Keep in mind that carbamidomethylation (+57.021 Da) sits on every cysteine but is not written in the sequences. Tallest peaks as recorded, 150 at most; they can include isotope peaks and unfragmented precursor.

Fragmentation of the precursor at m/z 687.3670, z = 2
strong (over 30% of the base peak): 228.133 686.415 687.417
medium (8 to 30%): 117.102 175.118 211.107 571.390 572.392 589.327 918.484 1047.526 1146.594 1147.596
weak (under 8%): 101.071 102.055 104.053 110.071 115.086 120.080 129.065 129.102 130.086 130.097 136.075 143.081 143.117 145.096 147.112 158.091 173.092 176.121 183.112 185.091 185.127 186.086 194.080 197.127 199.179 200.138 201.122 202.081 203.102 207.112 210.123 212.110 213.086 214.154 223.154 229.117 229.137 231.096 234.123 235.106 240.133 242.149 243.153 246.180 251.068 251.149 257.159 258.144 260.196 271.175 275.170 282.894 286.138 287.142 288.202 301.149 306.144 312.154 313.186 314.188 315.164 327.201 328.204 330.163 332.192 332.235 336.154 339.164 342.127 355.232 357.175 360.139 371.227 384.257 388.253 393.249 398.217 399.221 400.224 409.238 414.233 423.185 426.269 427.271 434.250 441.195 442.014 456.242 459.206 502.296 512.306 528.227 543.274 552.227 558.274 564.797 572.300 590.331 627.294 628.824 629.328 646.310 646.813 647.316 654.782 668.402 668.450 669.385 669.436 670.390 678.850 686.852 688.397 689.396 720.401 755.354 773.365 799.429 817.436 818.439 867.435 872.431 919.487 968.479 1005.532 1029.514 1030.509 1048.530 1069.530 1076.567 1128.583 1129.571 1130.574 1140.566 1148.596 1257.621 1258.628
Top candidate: VQVETEVSNLQK
Assignment confidence: 0.99
Formula: C58H100N16O22 | Matched intensity: 41% | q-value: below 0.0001 | From protein: COP9 constitutive photomorphogenic homolog subunit 7A (COPS7A, A0A671YEV1) | Position in protein: 194-205 | Order not fixed by the main ion series: V1-Q2, E6-V7
Ions assigned:
228.133  b2
1146.594  y10
211.107  b2-NH3
1047.526  y9
918.484  y8
1147.596  y10 isotope
589.327  y5
129.102  y1-H2O
147.112  y1
327.201  b3
200.138  a2
817.436  y7
1048.530  y9 isotope
919.487  y8 isotope
101.071  Q immonium
628.824  y11-H2O^2
258.144  y2-NH3
229.117  internal-VE
242.149  internal-LQ
229.137  b2 isotope
502.296  y4
130.086  y1-NH3
231.096  internal-ET
201.122  internal-VE-CO
275.170  y2
388.253  y3
1029.514  y9-H2O
459.206  internal-VETE
102.055  E immonium
590.331  y5 isotope
213.086  internal-ET-H2O
818.439  y7 isotope
330.163  internal-VET
1257.621  y11-NH3
357.175  internal-QVE
629.328  y11-H2O^2 isotope
1129.571  y10-NH3
202.081  internal-SN
872.431  b8
1030.509  y9-H2O isotope
257.159  y2-H2O
315.164  internal-SNL
1128.583  y10-H2O
312.154  internal-VET-H2O
1258.628  y11-NH3 isotope
339.164  internal-QVE-H2O
414.233  internal-VSNL
301.149  internal-VSN
456.242  b4
1148.596  y10 2nd isotope
360.139  internal-ETE
212.110  b2-NH3 isotope
799.429  y7-H2O
214.154  internal-LQ-CO
1130.574  y10-NH3 isotope
572.300  y5-NH3
328.204  b3 isotope
342.127  internal-ETE-H2O
203.102  internal-ET-CO
210.123  b2-H2O
371.227  y3-NH3
243.153  internal-LQ isotope
678.850  prec-NH3^2
564.797  y10-H2O^2
Likely co-fragmented peptide: AYATTM(ox)NNVFVK, 2+, precursor 687.84. Ions: b2 235.106, y2 246.180, b3 306.144, y3 393.249, y6 720.401, y7 867.435, y8 968.479, y9 1069.530, y10 1140.566

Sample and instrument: The sample under study is from Sparus aurata. Digestion was done with trypsin. Instrument of acquisition: Q Exactive.